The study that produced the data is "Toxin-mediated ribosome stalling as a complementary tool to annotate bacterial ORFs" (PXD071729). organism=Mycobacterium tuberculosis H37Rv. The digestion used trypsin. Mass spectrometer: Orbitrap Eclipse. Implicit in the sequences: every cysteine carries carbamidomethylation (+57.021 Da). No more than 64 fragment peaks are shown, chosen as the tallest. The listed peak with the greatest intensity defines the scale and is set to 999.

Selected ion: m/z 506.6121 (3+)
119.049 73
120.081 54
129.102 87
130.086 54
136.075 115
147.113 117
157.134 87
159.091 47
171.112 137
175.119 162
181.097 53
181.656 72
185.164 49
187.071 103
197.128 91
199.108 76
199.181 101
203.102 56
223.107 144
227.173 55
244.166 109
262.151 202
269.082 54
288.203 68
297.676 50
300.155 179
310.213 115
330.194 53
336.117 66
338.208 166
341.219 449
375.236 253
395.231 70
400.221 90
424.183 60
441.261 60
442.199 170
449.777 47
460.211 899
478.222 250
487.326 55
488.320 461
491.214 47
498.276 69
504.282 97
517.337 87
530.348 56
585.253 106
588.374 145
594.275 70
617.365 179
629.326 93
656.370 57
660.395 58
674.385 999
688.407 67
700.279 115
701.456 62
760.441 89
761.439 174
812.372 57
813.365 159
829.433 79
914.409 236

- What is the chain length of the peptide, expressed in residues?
  15 amino acid residues.

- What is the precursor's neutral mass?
  1516.814 Da; that is (m/z − 1.00728) times 3.

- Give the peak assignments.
  147.11 → y1
244.17 → y2
341.22 → y3
171.11 → y3^2
504.28 → y4
617.37 → y5
688.41 → y6
395.23 → y7^2
227.17 → b2
129.10 → y1-18
130.09 → y1-17
199.18 → a2
136.08 → imm(Y)

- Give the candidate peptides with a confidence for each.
  ILSGGVDSTALYPPK (very strong, 99%)

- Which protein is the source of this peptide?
  Transcription termination factor Rho (rho, P9WHF3), residues 459 to 473.